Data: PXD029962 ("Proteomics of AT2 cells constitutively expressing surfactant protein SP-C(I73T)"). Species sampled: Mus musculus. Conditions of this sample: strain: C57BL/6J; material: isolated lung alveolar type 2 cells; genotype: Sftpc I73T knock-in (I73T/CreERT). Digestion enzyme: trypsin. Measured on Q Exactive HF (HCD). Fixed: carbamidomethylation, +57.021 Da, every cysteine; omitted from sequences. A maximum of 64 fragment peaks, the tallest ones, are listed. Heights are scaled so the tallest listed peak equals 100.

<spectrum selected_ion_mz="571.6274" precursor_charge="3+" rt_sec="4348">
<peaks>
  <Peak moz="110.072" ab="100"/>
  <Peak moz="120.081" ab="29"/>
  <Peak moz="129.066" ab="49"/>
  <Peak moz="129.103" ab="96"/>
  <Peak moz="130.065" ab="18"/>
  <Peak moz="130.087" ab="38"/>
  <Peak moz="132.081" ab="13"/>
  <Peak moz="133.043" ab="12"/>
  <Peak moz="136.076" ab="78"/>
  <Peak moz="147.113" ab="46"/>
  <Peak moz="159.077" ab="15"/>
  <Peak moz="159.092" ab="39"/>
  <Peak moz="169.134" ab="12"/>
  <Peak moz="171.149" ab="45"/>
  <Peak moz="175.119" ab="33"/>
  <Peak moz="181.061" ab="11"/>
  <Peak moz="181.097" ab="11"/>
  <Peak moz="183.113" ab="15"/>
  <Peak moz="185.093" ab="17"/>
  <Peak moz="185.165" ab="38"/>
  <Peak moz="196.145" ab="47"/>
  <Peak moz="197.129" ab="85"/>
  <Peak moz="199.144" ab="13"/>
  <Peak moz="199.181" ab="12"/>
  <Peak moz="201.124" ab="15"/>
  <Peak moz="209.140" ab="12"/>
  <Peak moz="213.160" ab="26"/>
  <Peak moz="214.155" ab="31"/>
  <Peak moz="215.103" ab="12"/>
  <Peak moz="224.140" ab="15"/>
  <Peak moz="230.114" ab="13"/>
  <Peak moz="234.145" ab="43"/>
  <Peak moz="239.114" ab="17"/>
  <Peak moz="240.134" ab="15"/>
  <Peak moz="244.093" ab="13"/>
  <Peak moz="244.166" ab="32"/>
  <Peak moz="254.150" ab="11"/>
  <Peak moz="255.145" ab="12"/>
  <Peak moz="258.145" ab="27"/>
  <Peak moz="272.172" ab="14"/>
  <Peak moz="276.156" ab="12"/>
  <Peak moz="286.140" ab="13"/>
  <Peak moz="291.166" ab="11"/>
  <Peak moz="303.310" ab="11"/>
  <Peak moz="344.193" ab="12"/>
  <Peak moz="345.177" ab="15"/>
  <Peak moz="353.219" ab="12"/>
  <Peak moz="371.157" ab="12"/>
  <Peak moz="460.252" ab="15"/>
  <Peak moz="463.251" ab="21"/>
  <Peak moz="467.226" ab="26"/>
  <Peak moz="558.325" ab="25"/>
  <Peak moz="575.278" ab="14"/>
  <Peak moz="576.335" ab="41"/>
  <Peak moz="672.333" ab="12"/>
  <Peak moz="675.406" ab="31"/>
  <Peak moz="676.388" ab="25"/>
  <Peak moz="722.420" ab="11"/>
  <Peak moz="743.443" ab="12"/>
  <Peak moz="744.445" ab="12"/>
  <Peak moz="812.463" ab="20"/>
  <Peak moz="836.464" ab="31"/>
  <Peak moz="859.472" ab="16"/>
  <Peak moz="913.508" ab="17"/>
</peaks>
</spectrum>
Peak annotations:
* 110.072 = Imm-H
* 129.103 = y1-H2O
* 130.087 = y1-NH3
* 147.113 = y1
* 159.092 = Imm-W
* 214.155 = a2
* 224.140 = b2-H2O
* 234.145 = y2
* 344.193 = y3-H2O
* 345.177 = y3-NH3
* 463.251 = y4
* 467.226 = b4-H2O
* 558.325 = y5-H2O
* 576.335 = y5
* 672.333 = y11++
* 675.406 = y6
* 812.463 = y7
* 913.508 = y8
Top hit: QIQDWETHVLTQSK
Probability: 0.99
Modified residues: none
Calculated mass: 1711.8529 Da
Error: +4.3 ppm
Intensity explained: 39%
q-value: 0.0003
Protein match: Outer dynein arm-docking complex subunit 1 (Odad1, Q3UX62)
Location: 84-97
Taxon: Mus musculus
Precursor neutral mass: 1711.860 Da